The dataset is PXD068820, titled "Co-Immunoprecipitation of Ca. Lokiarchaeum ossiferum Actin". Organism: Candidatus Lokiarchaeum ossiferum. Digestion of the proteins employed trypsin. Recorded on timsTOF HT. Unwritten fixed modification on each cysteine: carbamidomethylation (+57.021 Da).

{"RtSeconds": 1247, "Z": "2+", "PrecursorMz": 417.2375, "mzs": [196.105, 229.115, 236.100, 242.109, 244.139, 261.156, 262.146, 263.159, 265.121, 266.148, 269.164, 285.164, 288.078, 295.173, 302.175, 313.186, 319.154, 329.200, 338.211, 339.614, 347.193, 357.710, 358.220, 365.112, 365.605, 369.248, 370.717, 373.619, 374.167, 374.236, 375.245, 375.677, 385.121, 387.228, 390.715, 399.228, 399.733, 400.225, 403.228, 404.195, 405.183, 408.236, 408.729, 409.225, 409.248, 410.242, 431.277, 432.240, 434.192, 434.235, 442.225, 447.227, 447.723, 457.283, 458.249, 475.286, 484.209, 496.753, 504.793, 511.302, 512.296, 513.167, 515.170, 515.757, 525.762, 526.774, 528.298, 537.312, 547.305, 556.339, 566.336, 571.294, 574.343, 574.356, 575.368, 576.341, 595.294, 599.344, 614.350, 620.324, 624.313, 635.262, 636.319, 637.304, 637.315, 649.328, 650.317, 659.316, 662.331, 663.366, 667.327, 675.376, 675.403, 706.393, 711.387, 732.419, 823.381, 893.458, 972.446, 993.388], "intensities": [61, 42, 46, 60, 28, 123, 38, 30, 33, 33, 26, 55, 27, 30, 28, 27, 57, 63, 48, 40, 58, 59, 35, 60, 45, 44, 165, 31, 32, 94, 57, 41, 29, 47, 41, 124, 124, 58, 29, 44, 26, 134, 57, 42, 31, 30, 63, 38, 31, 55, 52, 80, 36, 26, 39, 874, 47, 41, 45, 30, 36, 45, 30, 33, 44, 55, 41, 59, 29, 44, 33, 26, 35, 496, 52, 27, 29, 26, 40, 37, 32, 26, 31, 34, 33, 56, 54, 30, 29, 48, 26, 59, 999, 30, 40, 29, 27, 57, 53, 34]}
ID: GTTVTIGGK (98%)
Modifications: none
Mass error: -6.0 ppm
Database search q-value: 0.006
Protein match: ABC transporter substrate-binding protein (NEF87_003909, A0ABY6HYV7)
Position in protein: 203-211
Residues whose order the peaks leave open: G1-T2, G7-K9
Annotation: y3 at 261.16 | y4 at 374.24 | y5 at 475.29 | y6 at 574.36 | y7 at 675.40 | y5-H2O at 457.28 | y6-H2O at 556.34 | y7-H2O^2 at 329.20 | b5-H2O at 442.23 | prec-H2O^2 at 408.24 | prec-NH3^2 at 408.73